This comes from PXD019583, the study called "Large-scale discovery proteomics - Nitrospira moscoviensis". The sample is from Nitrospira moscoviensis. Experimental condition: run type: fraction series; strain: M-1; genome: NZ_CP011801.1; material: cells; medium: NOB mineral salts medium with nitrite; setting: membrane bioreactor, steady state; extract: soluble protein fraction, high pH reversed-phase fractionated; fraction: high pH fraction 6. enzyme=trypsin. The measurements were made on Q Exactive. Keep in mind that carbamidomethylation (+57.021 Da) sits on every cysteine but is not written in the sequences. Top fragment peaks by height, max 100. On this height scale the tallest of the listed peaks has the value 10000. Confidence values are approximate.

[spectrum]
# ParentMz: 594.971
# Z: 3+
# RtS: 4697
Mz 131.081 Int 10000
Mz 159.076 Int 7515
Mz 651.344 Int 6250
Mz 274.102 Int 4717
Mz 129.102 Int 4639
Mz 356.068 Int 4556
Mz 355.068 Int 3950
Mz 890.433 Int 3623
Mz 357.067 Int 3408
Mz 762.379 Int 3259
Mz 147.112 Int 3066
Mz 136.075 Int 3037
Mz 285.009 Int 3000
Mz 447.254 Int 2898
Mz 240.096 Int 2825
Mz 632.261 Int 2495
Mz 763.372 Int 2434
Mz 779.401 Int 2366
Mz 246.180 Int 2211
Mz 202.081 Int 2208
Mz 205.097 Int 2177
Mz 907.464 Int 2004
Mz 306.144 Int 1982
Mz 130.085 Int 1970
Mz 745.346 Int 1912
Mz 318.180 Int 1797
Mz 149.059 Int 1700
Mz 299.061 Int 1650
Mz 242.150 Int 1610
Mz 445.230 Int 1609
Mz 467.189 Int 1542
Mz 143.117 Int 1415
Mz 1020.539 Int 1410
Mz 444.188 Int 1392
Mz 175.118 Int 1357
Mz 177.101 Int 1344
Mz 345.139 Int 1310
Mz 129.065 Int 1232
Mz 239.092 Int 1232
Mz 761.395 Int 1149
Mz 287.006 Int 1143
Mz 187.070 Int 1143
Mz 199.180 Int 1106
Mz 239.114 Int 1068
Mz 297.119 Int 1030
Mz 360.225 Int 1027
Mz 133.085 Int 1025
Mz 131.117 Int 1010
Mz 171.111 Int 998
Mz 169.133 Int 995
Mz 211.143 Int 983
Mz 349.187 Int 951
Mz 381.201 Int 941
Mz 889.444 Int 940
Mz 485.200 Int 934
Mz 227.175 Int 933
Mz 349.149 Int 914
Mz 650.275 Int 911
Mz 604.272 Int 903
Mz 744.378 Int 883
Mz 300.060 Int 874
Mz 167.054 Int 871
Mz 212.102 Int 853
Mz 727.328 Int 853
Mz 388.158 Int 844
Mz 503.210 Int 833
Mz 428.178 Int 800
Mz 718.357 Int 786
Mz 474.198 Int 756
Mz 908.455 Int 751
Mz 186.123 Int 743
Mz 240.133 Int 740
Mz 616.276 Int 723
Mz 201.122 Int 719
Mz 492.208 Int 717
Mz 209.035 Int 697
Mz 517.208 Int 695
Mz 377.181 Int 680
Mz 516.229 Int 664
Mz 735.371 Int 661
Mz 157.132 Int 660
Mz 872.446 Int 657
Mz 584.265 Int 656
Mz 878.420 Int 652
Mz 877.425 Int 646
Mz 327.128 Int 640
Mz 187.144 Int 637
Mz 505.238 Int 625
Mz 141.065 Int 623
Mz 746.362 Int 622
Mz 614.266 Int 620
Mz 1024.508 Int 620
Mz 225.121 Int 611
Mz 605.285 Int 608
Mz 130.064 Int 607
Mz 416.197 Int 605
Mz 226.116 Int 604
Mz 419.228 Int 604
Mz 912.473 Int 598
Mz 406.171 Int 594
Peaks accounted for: 147.112 = y1 +K; 246.180 = y2 +V; 360.225 = y3 +N; 447.254 = y4 +S; 651.344 = y6 +GF; 779.401 = y7 +Q; 907.464 = y8 +Q; 1020.539 = y9 +L; 159.076 = b2 +SA; 274.102 = b3 +D; 345.139 = b4 +A; 503.210 = b6 +TG; 650.275 = b7 +F; 129.102 = y1-H2O; 130.085 = y1-NH3; 761.395 = y7-H2O; 762.379 = y7-NH3; 381.201 = y7-H2O++; 889.444 = y8-H2O; 890.433 = y8-NH3; 445.230 = y8-H2O++; 141.065 = b2-H2O; 327.128 = b4-H2O; 428.178 = b5-H2O; 485.200 = b6-H2O; 632.261 = b7-H2O; 745.346 = b8-H2O; 131.081 = a2; 177.101 = internal GF-CO; 187.070 = internal AD; 199.180 = internal LL-CO; 202.081 = internal SN; 205.097 = internal GF; 227.175 = internal LL; 242.150 = internal LQ; 306.144 = internal TGF; 318.180 = internal GFL; 349.149 = internal FSN; 377.181 = internal ATGF; 406.171 = internal GFSN; 419.228 = internal TGFL
Call: SADATGFLLQQGFSNVK 99%
Mods: none
Monoisotopic mass: 1781.8948 Da
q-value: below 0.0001
From protein: Putative Thiosulfate sulfurtransferase GlpE (NITMOv2_4164, A0A0K2GI61)
Species: Nitrospira moscoviensis
Precursor neutral mass: 1781.891 Da